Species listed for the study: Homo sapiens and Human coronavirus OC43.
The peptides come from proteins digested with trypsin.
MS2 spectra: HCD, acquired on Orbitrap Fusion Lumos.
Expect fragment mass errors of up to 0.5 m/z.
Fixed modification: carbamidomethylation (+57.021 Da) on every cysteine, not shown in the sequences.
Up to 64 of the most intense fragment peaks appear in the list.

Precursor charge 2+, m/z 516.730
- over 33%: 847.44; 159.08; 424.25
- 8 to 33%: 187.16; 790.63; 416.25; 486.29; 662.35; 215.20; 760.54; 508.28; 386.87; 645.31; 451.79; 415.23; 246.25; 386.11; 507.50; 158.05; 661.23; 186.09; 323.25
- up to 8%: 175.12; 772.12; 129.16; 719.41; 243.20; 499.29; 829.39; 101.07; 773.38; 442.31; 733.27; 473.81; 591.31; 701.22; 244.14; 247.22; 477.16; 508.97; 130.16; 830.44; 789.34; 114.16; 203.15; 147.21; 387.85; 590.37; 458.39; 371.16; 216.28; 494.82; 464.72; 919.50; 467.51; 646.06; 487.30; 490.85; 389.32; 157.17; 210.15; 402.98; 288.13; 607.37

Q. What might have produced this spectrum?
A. NANSCPVDR (99%)

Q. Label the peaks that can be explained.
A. {"157.17": "y1-H2O", "158.05": "a2 or y1-NH3", "175.12": "y1", "186.09": "b2", "371.16": "y3-H2O", "389.32": "y3", "415.23": "y7-H2O^2", "424.25": "y7^2", "486.29": "y4", "487.30": "y4 isotope", "507.50": "prec-H2O^2", "733.27": "y6", "829.39": "y7-H2O", "847.44": "y7"}